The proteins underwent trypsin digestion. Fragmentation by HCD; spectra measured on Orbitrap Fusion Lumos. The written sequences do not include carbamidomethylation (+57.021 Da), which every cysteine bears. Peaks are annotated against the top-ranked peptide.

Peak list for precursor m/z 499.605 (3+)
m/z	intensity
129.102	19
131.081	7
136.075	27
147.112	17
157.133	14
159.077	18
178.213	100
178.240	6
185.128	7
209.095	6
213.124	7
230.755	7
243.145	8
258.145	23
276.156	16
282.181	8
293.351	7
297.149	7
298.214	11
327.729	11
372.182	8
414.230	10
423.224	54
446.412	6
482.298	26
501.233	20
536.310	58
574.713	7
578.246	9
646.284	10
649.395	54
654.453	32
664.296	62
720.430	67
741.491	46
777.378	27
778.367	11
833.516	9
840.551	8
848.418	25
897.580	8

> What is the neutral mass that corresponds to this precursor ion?
Using (m/z − 1.00728) × 3, the mass is 1495.793 Da.

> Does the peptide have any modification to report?
Nope.

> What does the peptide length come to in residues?
12 amino acid residues.

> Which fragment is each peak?
y1-18 at 129.102, immonium Y at 136.075, y1 at 147.112, int(LA-28) at 157.133, int(LA) at 185.128, b2 at 243.145, y2-18 at 258.145, y2 at 276.156, int(LAL) at 298.214, y3 at 423.224, b4 at 501.233, y4 at 536.310, b5-18 at 646.284, y5 at 649.395, b5 at 664.296, y6 at 720.430, b6 at 777.378, y7 at 833.516, b7 at 848.418

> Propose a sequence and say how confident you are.
NKEEYLALIFEK
How sure: 99%

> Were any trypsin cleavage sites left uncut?
Number missed: 1, directly after K2.

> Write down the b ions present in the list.
b2, b4, b5, b6 and b7.

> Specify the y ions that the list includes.
y1, y2, y3, y4, y5, y6 and y7.